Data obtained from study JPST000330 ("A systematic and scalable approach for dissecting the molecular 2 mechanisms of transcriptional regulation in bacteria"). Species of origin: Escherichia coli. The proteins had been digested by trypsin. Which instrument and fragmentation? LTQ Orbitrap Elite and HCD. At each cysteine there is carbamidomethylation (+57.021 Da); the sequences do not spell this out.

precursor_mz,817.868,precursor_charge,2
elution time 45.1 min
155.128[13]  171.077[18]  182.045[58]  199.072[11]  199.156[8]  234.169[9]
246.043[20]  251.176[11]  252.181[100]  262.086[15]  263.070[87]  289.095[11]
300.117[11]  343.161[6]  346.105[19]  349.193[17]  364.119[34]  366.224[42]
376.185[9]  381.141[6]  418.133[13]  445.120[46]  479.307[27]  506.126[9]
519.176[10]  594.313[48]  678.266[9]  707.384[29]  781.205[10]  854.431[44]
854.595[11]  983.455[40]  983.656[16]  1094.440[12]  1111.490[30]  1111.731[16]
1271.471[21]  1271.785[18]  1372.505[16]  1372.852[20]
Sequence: DM[Oxidation]TCQEFIDLNPK[Label:13C(6)15N(2)]
Confidence: 99%
Modifications: oxidation on M2 and a heavy SILAC label on K13
Calculated mass: 1633.7207 Da
Intensity explained: 43%
Cleavages seen: 6 of 12
Source protein: Acid stress chaperone HdeB (hdeB, P0AET2)
Residues: 36-48
Species: Escherichia coli
Measured neutral mass: 1633.721 Da
What each peak is:
155.128[13](y1)  171.077[18](none)  182.045[58](none)  199.072[11](b2-CH4SO)  199.156[8](none)  234.169[9](y2-H2O)
246.043[20](none)  251.176[11](none)  252.181[100](y2)  262.086[15](TC internal)  263.070[87](b2)  289.095[11](CQ internal)
300.117[11](b3-CH4SO)  343.161[6](DLN internal)  346.105[19](b3-H2O)  349.193[17](y3-NH3)  364.119[34](b3)  366.224[42](y3)
376.185[9](FID internal)  381.141[6](none)  418.133[13](none)  445.120[46](none)  479.307[27](y4)  506.126[9](none)
519.176[10](none)  594.313[48](none)  678.266[9](none)  707.384[29](none)  781.205[10](none)  854.431[44](none)
854.595[11](none)  983.455[40](none)  983.656[16](none)  1094.440[12](none)  1111.490[30](none)  1111.731[16](none)
1271.471[21](none)  1271.785[18](none)  1372.505[16](none)  1372.852[20](none)